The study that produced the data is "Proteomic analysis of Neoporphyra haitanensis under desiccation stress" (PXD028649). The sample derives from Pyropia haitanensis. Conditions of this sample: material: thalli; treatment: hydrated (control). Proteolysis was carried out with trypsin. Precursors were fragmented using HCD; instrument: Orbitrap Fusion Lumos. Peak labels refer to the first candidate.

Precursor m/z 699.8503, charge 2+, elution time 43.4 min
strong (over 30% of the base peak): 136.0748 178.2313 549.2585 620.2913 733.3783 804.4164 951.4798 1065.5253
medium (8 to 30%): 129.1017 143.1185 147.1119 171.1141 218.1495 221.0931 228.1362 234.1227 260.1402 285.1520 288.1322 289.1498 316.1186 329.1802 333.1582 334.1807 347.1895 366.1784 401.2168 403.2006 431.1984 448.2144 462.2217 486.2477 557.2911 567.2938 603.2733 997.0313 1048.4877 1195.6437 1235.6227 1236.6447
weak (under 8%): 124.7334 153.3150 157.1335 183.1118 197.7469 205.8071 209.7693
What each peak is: y1 (147.11), y2 (218.15), y3 (347.19), y4 (462.22), y5 (549.26), y6 (620.29), y7 (733.38), y8 (804.42), y9 (951.48), y10 (1065.53), y12 (1235.62), b2 (221.09), b3 (334.18), b4 (448.21), y1-H2O (129.10), y3-H2O (329.18), y6-NH3 (603.27), y10-NH3 (1048.49), b4-NH3 (431.20), GL-CO internal (143.12), GL internal (171.11), LN internal (228.14), NFA internal (333.16), imm(Y) (136.07)
Sequences that fit:
1. YGLNFALASDEAK (prob. 0.99)
Modifications: none
Monoisotopic mass: 1397.6827 Da
Error: +2.4 ppm
Intensity explained: 69%
Bond coverage: 12 of 12
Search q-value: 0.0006
Source protein: Uncharacterized protein (I4F81_006229, A0ACC3C100)
Position in protein: 208-220